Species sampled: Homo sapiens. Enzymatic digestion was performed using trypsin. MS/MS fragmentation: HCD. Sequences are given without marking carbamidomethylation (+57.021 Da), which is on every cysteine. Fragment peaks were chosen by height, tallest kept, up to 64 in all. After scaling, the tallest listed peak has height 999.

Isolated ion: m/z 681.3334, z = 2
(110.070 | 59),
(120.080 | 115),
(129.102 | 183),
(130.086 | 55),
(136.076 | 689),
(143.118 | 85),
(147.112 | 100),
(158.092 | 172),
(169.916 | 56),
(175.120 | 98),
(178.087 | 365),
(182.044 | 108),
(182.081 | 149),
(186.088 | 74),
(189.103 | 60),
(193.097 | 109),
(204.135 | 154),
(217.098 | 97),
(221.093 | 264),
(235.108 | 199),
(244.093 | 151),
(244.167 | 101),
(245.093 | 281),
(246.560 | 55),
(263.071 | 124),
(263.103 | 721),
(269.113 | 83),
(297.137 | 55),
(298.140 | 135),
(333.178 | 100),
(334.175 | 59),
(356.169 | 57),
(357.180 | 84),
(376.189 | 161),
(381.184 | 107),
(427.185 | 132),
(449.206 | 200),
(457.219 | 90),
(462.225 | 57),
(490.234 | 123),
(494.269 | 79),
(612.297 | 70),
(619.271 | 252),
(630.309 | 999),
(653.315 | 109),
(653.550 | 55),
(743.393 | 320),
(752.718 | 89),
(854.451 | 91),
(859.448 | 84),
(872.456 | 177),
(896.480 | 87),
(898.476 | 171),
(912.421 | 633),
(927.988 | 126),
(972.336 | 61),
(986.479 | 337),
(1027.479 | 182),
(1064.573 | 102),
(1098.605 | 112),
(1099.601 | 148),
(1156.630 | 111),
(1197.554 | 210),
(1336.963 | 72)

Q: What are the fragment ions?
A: y1 +K at 147.112; y2 +G at 204.135; y3 +E at 333.178; y4 +E at 462.225; y6 +PA at 630.309; y7 +L at 743.393; y9 +NE at 986.479; b2 +(ac)-YG at 263.103; b3 +L at 376.189; b4 +N at 490.234; b5 +E at 619.271; y1-H2O at 129.102; y1-NH3 at 130.086; y6-H2O at 612.297; b2-H2O at 245.093; b11-H2O at 1197.554; a1 at 178.087; a2 at 235.108; int. NE at 244.093; int. PAE at 298.140; int. PAEE at 427.185; imm. Y at 136.076

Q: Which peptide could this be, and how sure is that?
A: (ac)-YGLNELPAEEGK
Match probability: 99%

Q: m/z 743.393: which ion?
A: The signal at m/z 743.393 corresponds to y7, namely the last 7 residues (LPAEEGK), charge 1+.